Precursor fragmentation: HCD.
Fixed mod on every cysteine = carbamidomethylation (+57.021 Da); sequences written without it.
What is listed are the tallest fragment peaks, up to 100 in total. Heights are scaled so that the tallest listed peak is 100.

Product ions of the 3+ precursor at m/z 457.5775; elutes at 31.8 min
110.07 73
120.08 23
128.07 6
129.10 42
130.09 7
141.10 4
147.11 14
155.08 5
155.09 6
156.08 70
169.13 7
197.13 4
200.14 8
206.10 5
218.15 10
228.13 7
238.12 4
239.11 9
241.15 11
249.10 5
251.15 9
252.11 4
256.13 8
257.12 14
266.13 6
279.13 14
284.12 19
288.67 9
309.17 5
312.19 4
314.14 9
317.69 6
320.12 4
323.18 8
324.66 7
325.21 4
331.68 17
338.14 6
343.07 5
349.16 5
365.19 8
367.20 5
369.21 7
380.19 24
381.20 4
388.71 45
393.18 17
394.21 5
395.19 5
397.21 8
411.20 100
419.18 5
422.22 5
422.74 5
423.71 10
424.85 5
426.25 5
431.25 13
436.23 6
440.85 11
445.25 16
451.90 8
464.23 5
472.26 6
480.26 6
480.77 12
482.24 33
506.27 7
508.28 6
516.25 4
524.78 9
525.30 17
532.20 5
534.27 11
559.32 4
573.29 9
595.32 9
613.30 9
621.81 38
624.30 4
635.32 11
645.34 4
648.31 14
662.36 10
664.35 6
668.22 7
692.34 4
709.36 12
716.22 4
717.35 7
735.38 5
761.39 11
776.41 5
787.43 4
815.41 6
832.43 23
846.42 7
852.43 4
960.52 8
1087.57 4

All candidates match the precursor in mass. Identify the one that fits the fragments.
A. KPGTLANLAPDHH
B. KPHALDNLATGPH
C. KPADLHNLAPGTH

Answer: C
Per candidate, the matched b and y ions number 3 for A, 15 for B and 21 for C.

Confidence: 99%
Peaks accounted for: [(411.20, "y4"), (110.07, "imm H"), (156.08, "y1"), (388.71, "b7²⁺"), (621.81, "y12²⁺"), (482.24, "y5"), (380.19, "b7-NH3²⁺"), (284.12, "int PAD"), (525.30, "b5"), (393.18, "y4-H2O"), (331.68, "b6²⁺"), (445.25, "b8²⁺"), (257.12, "y2"), (648.31, "int PADLHN"), (709.36, "y7"), (480.77, "b9²⁺"), (534.27, "int PADLH"), (662.36, "b6"), (423.71, "y8²⁺"), (573.29, "y11²⁺"), (613.30, "y12-NH3²⁺"), (314.14, "y3"), (251.15, "int LH"), (595.32, "y6"), (239.11, "y2-H2O"), (397.21, "int PADL"), (323.18, "b6-NH3²⁺"), (256.13, "int PGT"), (365.19, "int LHN"), (451.90, "precursor-NH3³⁺"), (960.52, "b9"), (200.14, "int NL-CO"), (846.42, "y8"), (228.13, "int NL"), (480.26, "y9²⁺"), (472.26, "b9-NH3²⁺"), (508.28, "b5-NH3"), (206.10, "y4²⁺"), (395.19, "b4-NH3"), (464.23, "y5-H2O"), (394.21, "b4-H2O"), (155.08, "int PG"), (776.41, "b7"), (252.11, "int HN"), (238.12, "int PGT-H2O"), (645.34, "b6-NH3"), (692.34, "y7-NH3")]